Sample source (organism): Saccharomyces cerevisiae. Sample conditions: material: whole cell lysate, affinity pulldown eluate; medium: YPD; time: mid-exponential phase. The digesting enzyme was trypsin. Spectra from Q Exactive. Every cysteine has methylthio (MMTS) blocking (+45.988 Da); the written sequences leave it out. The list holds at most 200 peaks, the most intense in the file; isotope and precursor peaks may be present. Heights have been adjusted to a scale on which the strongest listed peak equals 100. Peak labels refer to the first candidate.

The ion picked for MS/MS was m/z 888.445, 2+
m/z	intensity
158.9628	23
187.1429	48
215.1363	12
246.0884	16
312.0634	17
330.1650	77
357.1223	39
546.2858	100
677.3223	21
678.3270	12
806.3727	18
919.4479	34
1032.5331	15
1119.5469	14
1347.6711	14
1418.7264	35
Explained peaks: 187.1429 = a(2), 215.1363 = b(2), 330.1650 = b(3), 546.2858 = y(6), 677.3223 = y(7), 678.3270 = y(7) 13C, 806.3727 = y(8), 919.4479 = y(9), 1032.5331 = y(10), 1119.5469 = y(11), 1347.6711 = y(14)
Best hit: TLDVGGNSILEMPSGTGK
Certainty: fairly confident, 90%
Theoretical neutral mass: 1774.8771 Da; Bond coverage: 9 of 17; Protein's organism: Saccharomyces cerevisiae; Neutral mass: 1774.875 Da; Residues the ladder does not order: T1-L2, G5-N7, P13-K18